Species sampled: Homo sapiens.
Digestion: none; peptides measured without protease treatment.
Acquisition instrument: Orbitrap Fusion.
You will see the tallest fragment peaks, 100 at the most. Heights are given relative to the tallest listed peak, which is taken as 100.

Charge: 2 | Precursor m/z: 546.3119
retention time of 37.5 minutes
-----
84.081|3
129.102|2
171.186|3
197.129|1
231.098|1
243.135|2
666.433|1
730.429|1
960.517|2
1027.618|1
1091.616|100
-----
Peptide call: KM(+15.99)KINVTEI
Posterior probability: 0.90
Alternative assignments: none
Modified residues: oxidation on M2
Calculated mass: 1090.6056 Da
Precursor mass error: +3.3 ppm
Intensity explained: 93%
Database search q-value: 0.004
Protein match: N-myc-interactor (NMI, Q13287)
Measured neutral mass: 1090.609 Da
Order taken from the database: K1-V6, T7-E8
Assigned peaks: 84.081 is immonium K-NH3 | 243.135 is y_2-H2O | 666.433 is b_6-CH4SO | 730.429 is b_6 | 960.517 is b_8 | 1091.616 is p